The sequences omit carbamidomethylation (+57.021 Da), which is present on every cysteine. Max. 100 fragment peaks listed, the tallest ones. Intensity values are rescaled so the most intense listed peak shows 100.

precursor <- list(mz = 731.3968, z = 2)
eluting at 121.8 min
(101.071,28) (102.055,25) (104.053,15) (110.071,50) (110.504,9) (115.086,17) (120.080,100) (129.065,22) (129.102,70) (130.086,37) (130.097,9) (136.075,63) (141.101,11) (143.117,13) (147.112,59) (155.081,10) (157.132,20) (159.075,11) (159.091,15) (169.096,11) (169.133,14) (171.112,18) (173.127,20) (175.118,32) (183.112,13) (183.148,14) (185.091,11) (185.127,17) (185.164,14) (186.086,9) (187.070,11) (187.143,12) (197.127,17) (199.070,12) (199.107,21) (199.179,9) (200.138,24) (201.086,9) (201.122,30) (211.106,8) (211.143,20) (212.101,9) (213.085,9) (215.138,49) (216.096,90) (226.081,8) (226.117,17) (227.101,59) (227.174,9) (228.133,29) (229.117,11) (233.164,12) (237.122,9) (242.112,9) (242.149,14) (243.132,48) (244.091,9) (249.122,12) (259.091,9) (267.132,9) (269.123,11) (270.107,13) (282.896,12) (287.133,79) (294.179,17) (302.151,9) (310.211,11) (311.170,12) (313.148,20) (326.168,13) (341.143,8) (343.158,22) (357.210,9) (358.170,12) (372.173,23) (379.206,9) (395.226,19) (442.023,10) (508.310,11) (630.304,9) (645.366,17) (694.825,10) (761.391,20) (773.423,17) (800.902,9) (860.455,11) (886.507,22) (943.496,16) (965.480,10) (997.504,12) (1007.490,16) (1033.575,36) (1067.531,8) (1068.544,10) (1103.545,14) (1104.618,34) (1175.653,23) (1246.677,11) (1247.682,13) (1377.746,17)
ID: TNAAAFLQHLTFK
Conf.: near certain
Elemental formula: C68H104N18O18 | Monoisotopic mass: 1460.7776 Da | Precursor error: +1.0 ppm | Bonds covered: 11 of 12 | Residues the ladder does not order: T1-N2
Fragment assignments: Q immonium (101.07) | H immonium (110.07) | F immonium (120.08) | y(1)-H2O (129.10) | y(1)-NH3 (130.09) | y(1) (147.11) | b(2)-NH3 (199.07) | b(2) (216.10) | b(3)-H2O (269.12) | b(3)-NH3 (270.11) | b(3) (287.13) | y(2) (294.18) | b(4)-NH3 (341.14) | b(4) (358.17) | internal LQH (379.21) | y(3) (395.23) | y(4) (508.31) | y(5) (645.37) | y(6) (773.42) | y(7) (886.51) | y(8) (1033.58) | y(9) (1104.62) | y(10) (1175.65) | y(11) (1246.68) | y(11) iso1 (1247.68)

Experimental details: Organism: Sparus aurata. Recorded for this sample: material: skin mucus; treatment: repeated net-handling. Digestion of the proteins employed trypsin. Recorded on Q Exactive.